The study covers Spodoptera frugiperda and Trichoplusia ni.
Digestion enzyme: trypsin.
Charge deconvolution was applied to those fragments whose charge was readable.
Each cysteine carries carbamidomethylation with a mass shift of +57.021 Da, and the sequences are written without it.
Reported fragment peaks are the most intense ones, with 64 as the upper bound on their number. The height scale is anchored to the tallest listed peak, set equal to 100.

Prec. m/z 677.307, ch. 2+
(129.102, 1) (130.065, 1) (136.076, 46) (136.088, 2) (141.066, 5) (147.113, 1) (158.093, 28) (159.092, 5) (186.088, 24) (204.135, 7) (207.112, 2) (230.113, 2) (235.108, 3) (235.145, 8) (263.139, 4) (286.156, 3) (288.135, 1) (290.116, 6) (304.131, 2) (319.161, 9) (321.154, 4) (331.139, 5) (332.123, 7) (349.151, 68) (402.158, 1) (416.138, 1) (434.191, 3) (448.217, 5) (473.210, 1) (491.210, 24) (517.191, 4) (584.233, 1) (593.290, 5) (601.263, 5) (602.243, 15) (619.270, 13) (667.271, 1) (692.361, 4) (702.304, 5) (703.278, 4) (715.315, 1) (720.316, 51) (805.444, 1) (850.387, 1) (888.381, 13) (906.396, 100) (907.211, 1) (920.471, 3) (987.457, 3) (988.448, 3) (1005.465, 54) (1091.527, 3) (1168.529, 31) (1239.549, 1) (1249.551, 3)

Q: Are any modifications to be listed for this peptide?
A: No, none.

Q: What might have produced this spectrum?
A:
#1 NAYVWTQGDDGK, 99%

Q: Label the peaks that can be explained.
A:
129.102 y1-H2O
136.076 imm(Y)
147.113 y1
158.093 a2
159.092 imm(W)
186.088 b2
204.135 y2
207.112 AY-CO internal
230.113 TQ internal
235.108 AY internal
235.145 YV-CO internal
263.139 YV internal
286.156 VW internal
288.135 WT internal
319.161 y3
321.154 a3
331.139 b3-H2O
332.123 b3-NH3
349.151 b3
434.191 y4
448.217 b4
491.210 y5
601.263 y6-H2O
602.243 y6-NH3
619.270 y6
702.304 y7-H2O
720.316 y7
888.381 y8-H2O
906.396 y8
987.457 y9-H2O
1005.465 y9
1168.529 y10